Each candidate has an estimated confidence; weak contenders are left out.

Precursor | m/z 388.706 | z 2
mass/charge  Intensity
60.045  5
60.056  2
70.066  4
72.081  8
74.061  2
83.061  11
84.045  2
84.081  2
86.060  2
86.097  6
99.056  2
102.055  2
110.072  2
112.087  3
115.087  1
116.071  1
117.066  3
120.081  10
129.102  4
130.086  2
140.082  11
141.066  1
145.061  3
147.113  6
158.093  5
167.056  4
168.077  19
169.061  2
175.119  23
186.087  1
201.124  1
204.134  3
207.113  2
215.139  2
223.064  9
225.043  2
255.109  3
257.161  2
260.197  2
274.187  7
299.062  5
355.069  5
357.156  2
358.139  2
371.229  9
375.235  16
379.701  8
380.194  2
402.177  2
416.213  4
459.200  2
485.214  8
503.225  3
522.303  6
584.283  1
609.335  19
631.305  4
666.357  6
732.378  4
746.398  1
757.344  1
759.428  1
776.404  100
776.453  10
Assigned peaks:
  175.119 y1 +R
  274.187 y2 +V
  375.235 y3 +T
  522.303 y4 +F
  186.087 b2 +QG
  255.109 b3 +S(-h2o)
  402.177 b4 +F
  503.225 b5 +T
  257.161 y2-NH3
  168.077 b2-H2O
  169.061 b2-NH3
  485.214 b5-H2O
  584.283 b6-H2O
  158.093 a2
  379.701 p-H2O 2+
  380.194 p-NH3 2+
  776.404 p
  72.081 Imm-V
  74.061 Imm-T
  84.045 Imm-Q-NH3
  112.087 Imm-R-NH3
  120.081 Imm-F
Rank 1: QGS(-h2o)FTVR
Confidence in the match: 0.40
Precursor neutral mass: 775.397 Da

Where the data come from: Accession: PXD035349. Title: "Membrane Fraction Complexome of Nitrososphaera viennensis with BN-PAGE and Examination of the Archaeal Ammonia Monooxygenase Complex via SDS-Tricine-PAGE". The biological material was derived from Nitrososphaera viennensis EN76. Sample details: strain: EN76; material: membrane fraction; medium: freshwater medium with ammonium chloride and pyruvate; setting: continuous bioreactor culture; extract: n-dodecyl-beta-D-maltoside solubilised membrane proteins, gel bands. Cleaved with trypsin. Acquisition instrument: Q Exactive HF. Multiply charged fragments may be listed at their singly charged m/z, since the data were charge-deconvoluted.